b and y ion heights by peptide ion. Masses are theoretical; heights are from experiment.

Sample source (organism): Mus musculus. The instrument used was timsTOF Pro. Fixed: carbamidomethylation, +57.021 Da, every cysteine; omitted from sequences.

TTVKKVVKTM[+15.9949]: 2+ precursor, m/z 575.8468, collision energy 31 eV
395.196	63	y3
430.266	52	b4
494.264	61	y4
558.361	62	b5
593.333	100	y5
657.429	79	b6
721.428	51	y6
756.498	43	b7
849.523	31	y7
884.593	67	b8

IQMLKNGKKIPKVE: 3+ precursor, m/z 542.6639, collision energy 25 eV
373.190	38	b3
472.277	28	y4
506.811	36	y9^2
521.315	44	b9^2
570.859	61	y10^2
577.858	37	b10^2
585.361	74	y5
626.384	55	b11^2
627.401	65	y11^2
690.431	45	b12^2
692.921	100	y12^2
713.456	31	y6
739.966	47	b13^2
756.950	29	y13^2
898.572	50	y8
913.529	6	b8
1012.615	35	y9
1041.624	40	b9

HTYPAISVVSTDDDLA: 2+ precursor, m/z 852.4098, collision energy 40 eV
402.177	39	b3
433.193	26	y4
499.230	17	b4
548.220	30	y5
570.267	33	b5
649.268	33	y6
683.351	82	b6
736.300	61	y7
770.383	39	b7
835.368	66	y8
869.452	59	b8
934.436	29	y9
968.520	100	b9
1021.468	18	y10
1055.552	4	b10

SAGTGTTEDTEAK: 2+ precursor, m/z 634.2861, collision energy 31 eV
317.146	20	b4
347.193	84	y3
374.167	52	b5
475.215	58	b6
563.267	20	y5
576.262	9	b7
692.310	100	y6
793.357	45	y7
820.332	39	b9
894.405	39	y8
951.427	86	y9
1052.474	75	y10

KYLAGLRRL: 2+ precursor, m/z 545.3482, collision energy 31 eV
405.250	82	b3
476.287	63	b4
557.388	60	y4
614.410	42	y5
685.447	36	y6
798.531	100	y7
802.493	28	b7
961.594	60	y8

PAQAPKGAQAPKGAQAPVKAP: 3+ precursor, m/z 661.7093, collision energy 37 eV
297.156	74	b3
297.174	16	b6^2
315.203	60	y3
368.193	100	b4
465.246	31	b5
532.317	40	y11^2
573.325	36	b12^2
593.341	35	b6
601.836	75	b13^2
637.354	50	b14^2
650.362	81	b7
667.383	25	y14^2
701.383	62	b15^2
710.420	16	y7
721.399	35	b8
736.902	44	b16^2
759.941	17	y16^2
781.457	36	y8
785.428	24	b17^2
808.468	50	y17^2
834.963	81	b18^2
838.478	7	y9
843.986	68	y18^2
849.458	17	b9
899.010	47	b19^2
908.015	55	y19^2
920.495	43	b10
934.529	48	b20^2
966.573	25	y10
1017.548	28	b11

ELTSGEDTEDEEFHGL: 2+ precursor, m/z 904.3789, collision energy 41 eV
326.182	66	y3
344.182	94	b3
473.251	100	y4
488.235	91	b5
602.293	66	y5
617.278	62	b6
731.336	24	y6
732.305	39	b7
833.352	62	b8
846.363	62	y7
975.405	53	y8

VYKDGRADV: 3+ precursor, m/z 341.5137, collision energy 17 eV
380.701	55	y7^2
453.227	40	b8^2
460.251	30	y4
462.233	100	y8^2
506.261	26	b4
517.273	43	y5
632.300	94	y6
760.395	25	y7

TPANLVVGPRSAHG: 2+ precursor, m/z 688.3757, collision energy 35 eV
371.167	30	y4
384.188	97	b4
497.272	28	b5
596.340	50	b6
624.321	38	y6
681.343	100	y7
695.409	55	b7
752.430	24	b8
780.411	89	y8
879.480	46	y9
992.564	49	y10

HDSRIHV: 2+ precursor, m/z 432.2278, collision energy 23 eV
524.330	68	y4
609.310	78	b5
611.362	100	y5
726.389	82	y6
746.369	82	b6